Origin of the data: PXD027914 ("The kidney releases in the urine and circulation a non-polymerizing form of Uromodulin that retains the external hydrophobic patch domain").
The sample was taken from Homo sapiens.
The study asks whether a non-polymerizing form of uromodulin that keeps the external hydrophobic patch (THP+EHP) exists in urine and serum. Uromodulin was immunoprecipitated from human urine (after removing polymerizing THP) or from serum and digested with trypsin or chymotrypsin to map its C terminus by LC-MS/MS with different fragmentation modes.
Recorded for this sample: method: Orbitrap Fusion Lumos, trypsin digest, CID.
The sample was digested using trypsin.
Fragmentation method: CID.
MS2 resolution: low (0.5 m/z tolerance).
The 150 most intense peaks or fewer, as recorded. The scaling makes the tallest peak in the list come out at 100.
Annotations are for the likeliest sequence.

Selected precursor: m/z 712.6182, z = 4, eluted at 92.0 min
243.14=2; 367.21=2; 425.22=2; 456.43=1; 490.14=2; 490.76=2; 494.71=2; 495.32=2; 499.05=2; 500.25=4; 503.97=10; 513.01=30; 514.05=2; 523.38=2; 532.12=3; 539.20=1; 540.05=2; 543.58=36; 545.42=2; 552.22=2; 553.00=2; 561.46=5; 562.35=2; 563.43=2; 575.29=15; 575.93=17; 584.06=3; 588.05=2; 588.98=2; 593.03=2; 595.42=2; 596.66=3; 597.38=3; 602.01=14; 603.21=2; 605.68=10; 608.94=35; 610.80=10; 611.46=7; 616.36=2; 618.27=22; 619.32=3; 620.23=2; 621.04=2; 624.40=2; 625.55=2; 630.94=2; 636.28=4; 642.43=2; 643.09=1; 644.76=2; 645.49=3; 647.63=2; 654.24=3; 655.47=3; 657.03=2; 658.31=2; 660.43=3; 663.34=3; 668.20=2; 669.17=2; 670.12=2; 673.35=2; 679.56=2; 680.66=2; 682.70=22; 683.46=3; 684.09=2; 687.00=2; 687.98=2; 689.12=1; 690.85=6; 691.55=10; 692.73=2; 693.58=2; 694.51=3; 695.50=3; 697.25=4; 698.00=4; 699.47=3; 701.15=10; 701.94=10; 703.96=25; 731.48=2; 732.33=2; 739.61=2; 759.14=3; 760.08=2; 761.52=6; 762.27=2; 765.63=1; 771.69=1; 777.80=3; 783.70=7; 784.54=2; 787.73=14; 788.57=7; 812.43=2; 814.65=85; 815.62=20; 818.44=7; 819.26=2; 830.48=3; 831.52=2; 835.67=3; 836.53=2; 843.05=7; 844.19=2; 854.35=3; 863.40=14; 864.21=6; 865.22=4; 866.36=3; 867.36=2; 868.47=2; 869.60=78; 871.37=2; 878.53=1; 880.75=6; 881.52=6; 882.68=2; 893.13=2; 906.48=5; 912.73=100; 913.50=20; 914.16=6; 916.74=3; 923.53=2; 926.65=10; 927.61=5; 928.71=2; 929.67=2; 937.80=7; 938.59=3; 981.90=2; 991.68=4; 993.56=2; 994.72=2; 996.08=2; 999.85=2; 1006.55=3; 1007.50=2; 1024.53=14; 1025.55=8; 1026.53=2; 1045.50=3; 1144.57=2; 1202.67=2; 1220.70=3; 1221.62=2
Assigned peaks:
ion	m/z
y(4)	575.29
y(14)++	814.65
y(14)+++	543.58
y(16)++ +PV	912.73
y(16)+++	608.94
y(24)+++	869.60
b(2) +LE	243.14
b(4) +TR	500.25
b(5) +P	597.38
b(6) +G	654.24
b(9) +PDG	923.53
b(10) +T	1024.53
b(10)++	513.01
b(12) +PV	1220.70
b(12)++	610.80
b(10)-H2O++	503.97
b(12)-H2O++	602.01
b(10) iso1	1025.55
b(12) iso1	1221.62
Call: LETRPGPDGTPVPELVVTGELDREN[Deamidated]R
Estimated probability: 0.80
Alternative assignments: none